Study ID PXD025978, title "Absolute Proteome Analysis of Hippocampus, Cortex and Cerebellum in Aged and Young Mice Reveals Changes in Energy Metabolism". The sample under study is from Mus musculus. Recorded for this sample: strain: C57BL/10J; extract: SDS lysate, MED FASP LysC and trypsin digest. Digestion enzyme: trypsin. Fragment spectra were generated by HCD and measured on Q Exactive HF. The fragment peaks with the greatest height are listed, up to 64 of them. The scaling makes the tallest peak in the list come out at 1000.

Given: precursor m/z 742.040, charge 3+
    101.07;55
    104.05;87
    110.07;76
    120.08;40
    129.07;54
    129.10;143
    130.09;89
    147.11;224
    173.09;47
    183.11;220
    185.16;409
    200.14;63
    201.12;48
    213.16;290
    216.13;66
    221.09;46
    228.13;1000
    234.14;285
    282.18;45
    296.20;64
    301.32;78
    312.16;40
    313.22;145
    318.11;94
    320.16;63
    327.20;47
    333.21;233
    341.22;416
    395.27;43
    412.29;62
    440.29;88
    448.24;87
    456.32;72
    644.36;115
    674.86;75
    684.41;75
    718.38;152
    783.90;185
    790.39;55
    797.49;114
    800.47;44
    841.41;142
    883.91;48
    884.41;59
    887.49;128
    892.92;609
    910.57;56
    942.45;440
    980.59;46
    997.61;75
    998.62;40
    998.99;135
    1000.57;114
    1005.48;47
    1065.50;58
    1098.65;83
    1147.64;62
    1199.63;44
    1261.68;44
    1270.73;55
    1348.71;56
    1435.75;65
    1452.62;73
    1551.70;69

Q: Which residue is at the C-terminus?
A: K (lysine).

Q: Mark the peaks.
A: y1 +K 147.11, y2 +S 234.14, y3 +V 333.21, y4 +D 448.24, y6 +PV 644.36, y8 +SR 887.49, y9 +L 1000.57, y10 +F 1147.64, y11 +N 1261.68, y12 +S 1348.71, y12 2+ 674.86, y13 +S 1435.75, y13 2+ 718.38, y14 2+ +M 783.90, y15 2+ +D 841.41, y16 2+ +C 892.92, y17 2+ +V 942.45, y18 2+ +L 998.99, b2 +GA 129.07, b3 +V 228.13, b4 +L 341.22, b5 +V 440.29, y1-H2O 129.10, y1-NH3 130.09, y2-H2O 216.13, y16-H2O 2+ 883.91, y16-NH3 2+ 884.41, a2 101.07, a3 200.14, a4 313.22, a5 412.29, LS-H2O internal 183.11, VL-CO internal 185.16, LS internal 201.12, VL internal 213.16, PVD internal 312.16, VCD internal 318.11, Imm-M 104.05, Imm-F 120.08

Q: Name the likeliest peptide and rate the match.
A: GAVLVCDMSSNFLSRPVDVSK, firm